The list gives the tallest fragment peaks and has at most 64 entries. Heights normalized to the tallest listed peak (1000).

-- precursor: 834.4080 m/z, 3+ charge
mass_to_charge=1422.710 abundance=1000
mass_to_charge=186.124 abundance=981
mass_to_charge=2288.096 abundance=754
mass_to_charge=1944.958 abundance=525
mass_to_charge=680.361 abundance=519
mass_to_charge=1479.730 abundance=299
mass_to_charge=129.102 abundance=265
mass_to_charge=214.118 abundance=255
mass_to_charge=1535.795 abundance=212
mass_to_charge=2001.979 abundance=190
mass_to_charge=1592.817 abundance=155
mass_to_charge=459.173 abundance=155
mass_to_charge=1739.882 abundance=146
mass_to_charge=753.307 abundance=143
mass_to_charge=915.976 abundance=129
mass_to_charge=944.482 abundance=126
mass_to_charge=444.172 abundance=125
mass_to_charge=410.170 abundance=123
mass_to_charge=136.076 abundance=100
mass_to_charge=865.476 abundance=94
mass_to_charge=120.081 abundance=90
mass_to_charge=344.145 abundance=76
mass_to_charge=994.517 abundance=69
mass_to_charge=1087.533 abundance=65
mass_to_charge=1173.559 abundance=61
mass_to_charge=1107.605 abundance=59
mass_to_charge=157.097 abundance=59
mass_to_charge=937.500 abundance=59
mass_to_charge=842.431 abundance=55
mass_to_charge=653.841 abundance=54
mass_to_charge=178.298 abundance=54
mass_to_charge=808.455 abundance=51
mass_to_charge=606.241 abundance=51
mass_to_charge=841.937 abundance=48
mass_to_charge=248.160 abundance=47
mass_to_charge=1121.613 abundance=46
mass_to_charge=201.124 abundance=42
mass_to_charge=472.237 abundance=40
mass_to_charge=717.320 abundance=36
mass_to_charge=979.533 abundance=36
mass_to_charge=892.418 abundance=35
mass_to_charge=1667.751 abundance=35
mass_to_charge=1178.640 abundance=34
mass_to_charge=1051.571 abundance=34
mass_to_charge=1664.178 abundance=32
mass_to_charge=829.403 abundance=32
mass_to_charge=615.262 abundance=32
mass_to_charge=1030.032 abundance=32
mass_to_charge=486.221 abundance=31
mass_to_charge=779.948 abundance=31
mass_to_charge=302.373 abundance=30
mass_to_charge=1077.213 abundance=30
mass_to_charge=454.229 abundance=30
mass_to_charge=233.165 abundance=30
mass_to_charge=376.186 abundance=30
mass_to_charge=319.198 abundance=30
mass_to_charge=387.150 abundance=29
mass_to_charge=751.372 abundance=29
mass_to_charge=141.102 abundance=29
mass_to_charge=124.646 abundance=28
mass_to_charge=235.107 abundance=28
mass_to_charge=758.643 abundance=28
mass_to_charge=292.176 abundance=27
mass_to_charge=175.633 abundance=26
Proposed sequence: GVDDLDFFIGDEAIEK[Carbamidomethyl]PTYATK (50%) / GVDDLDFFIGDEAIE[Carbamidomethyl]KPTYATK (20%)
Ion assignments for the leading candidate:
mass_to_charge=1422.710 abundance=1000 ion=y_12
mass_to_charge=186.124 abundance=981 ion=n/a
mass_to_charge=2288.096 abundance=754 ion=n/a
mass_to_charge=1944.958 abundance=525 ion=n/a
mass_to_charge=680.361 abundance=519 ion=y_6
mass_to_charge=1479.730 abundance=299 ion=y_13
mass_to_charge=129.102 abundance=265 ion=a_2
mass_to_charge=214.118 abundance=255 ion=n/a
mass_to_charge=1535.795 abundance=212 ion=n/a
mass_to_charge=2001.979 abundance=190 ion=y_17
mass_to_charge=1592.817 abundance=155 ion=y_14
mass_to_charge=459.173 abundance=155 ion=int DDLD
mass_to_charge=1739.882 abundance=146 ion=y_15
mass_to_charge=753.307 abundance=143 ion=n/a
mass_to_charge=915.976 abundance=129 ion=n/a
mass_to_charge=944.482 abundance=126 ion=n/a
mass_to_charge=444.172 abundance=125 ion=n/a
mass_to_charge=410.170 abundance=123 ion=int DFF
mass_to_charge=136.076 abundance=100 ion=immonium Y
mass_to_charge=865.476 abundance=94 ion=y_7
mass_to_charge=120.081 abundance=90 ion=immonium F
mass_to_charge=344.145 abundance=76 ion=int DDL
mass_to_charge=994.517 abundance=69 ion=y_8
mass_to_charge=1087.533 abundance=65 ion=n/a
mass_to_charge=1173.559 abundance=61 ion=n/a
mass_to_charge=1107.605 abundance=59 ion=y_9
mass_to_charge=157.097 abundance=59 ion=b_2
mass_to_charge=937.500 abundance=59 ion=n/a
mass_to_charge=842.431 abundance=55 ion=n/a
mass_to_charge=653.841 abundance=54 ion=n/a
mass_to_charge=178.298 abundance=54 ion=n/a
mass_to_charge=808.455 abundance=51 ion=n/a
mass_to_charge=606.241 abundance=51 ion=n/a
mass_to_charge=841.937 abundance=48 ion=n/a
mass_to_charge=248.160 abundance=47 ion=y_2
mass_to_charge=1121.613 abundance=46 ion=n/a
mass_to_charge=201.124 abundance=42 ion=n/a
mass_to_charge=472.237 abundance=40 ion=n/a
mass_to_charge=717.320 abundance=36 ion=n/a
mass_to_charge=979.533 abundance=36 ion=n/a
mass_to_charge=892.418 abundance=35 ion=n/a
mass_to_charge=1667.751 abundance=35 ion=n/a
mass_to_charge=1178.640 abundance=34 ion=y_10
mass_to_charge=1051.571 abundance=34 ion=n/a
mass_to_charge=1664.178 abundance=32 ion=n/a
mass_to_charge=829.403 abundance=32 ion=n/a
mass_to_charge=615.262 abundance=32 ion=b_6
mass_to_charge=1030.032 abundance=32 ion=n/a
mass_to_charge=486.221 abundance=31 ion=n/a
mass_to_charge=779.948 abundance=31 ion=n/a
mass_to_charge=302.373 abundance=30 ion=n/a
mass_to_charge=1077.213 abundance=30 ion=n/a
mass_to_charge=454.229 abundance=30 ion=n/a
mass_to_charge=233.165 abundance=30 ion=n/a
mass_to_charge=376.186 abundance=30 ion=int LDF
mass_to_charge=319.198 abundance=30 ion=y_3
mass_to_charge=387.150 abundance=29 ion=b_4
mass_to_charge=751.372 abundance=29 ion=n/a
mass_to_charge=141.102 abundance=29 ion=n/a
mass_to_charge=124.646 abundance=28 ion=n/a
mass_to_charge=235.107 abundance=28 ion=n/a
mass_to_charge=758.643 abundance=28 ion=n/a
mass_to_charge=292.176 abundance=27 ion=n/a
mass_to_charge=175.633 abundance=26 ion=n/a

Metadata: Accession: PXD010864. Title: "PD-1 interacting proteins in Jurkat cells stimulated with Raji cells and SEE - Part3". organism=Homo sapiens. Conditions of this sample: strain: Jurkat T cells with Raji B cells; material: cell lysate; extract: Strep-Tactin affinity purification of PD-1 complexes. Protease: trypsin. Spectra from Orbitrap Fusion Lumos. Multiply charged fragments may be listed at their singly charged m/z, since the data were charge-deconvoluted.